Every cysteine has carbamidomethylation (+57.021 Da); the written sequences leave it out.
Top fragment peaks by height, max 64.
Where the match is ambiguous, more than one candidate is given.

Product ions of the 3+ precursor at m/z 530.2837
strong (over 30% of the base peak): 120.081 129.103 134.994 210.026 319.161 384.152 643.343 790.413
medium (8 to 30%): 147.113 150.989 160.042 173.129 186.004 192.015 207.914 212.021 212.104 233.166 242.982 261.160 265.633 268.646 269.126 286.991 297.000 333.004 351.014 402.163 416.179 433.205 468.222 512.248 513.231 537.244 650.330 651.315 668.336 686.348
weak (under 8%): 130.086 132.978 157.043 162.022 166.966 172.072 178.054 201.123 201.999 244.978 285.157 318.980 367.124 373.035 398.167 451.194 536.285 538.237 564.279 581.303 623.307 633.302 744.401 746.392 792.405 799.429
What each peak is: 120.081 = immonium F, 129.103 = y1-H2O, 130.086 = y1-NH3, 147.113 = y1, 265.633 = y5++, 269.126 = internal PNG, 285.157 = internal NGL, 319.161 = y3, 384.152 = internal PNGD, 416.179 = y4-NH3, 433.205 = y4, 468.222 = b5-H2O, 512.248 = y5-H2O, 513.231 = y5-NH3, 581.303 = b6-H2O, 643.343 = y6, 668.336 = b7-H2O, 686.348 = b7, 790.413 = y7, 799.429 = b8
Top candidate: EGKNGLSIFLPNGDK
Probability: 0.99
Also possible: nothing close
PTMs: none
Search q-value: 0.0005
Observed mass: 1587.829 Da
Residues the ladder does not order: E1-S7, G13-D14

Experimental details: Peptides were produced with trypsin as the protease. Instrument used: Q Exactive HF. Fragmentation used: HCD.